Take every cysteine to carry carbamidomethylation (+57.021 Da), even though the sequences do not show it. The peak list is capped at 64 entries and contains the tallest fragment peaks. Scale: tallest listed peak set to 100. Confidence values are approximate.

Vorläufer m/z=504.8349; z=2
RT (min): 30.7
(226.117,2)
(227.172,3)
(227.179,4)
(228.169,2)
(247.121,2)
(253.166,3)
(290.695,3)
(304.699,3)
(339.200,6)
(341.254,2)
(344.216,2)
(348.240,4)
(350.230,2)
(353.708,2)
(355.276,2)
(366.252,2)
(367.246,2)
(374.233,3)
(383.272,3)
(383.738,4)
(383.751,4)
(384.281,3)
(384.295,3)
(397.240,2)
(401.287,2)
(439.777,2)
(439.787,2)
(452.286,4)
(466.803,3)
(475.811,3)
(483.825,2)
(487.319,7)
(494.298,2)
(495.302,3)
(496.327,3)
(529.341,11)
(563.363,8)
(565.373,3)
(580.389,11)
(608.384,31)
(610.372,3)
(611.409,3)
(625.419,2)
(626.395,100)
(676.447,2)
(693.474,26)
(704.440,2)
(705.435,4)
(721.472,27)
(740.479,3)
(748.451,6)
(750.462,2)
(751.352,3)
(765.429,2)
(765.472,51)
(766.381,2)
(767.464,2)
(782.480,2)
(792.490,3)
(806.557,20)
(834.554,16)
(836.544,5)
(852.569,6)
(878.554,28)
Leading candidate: LLRPQILR
Conf.: 0.99
Mods: none; Monoisotopic mass: 1007.6604 Da; Share of listed intensity explained: 74%; Bond coverage: 6 of 7; Measured neutral mass: 1007.655 Da; Order taken from the database: none
Explained peaks:
mz,ion
226.117,internal-PQ
227.179,b2
304.699,b5++
339.200,internal-PQI
355.276,a3
366.252,b3-NH3
367.246,internal-LRP
383.272,b3
401.287,y3
439.787,y7-NH3++
452.286,internal-PQIL
495.302,internal-LRPQ
496.327,prec-NH3++
529.341,y4
580.389,a5
608.384,b5
626.395,y5
693.474,a6
704.440,b6-NH3
721.472,b6
765.472,y6-NH3
806.557,a7
834.554,b7
878.554,y7-NH3

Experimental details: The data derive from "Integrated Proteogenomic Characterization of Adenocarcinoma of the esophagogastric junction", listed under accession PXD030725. The specimen is from Homo sapiens. Proteomic and phosphoproteomic profiling of esophagogastric junction adenocarcinoma tumors and paired normal adjacent tissues from patients. The design supports tumor versus normal adjacent tissue comparisons and comparison of proteomic subtypes among tumors. The sample: material: esophagogastric junction tissue. Digestion was done with trypsin. Data acquired on autoflex.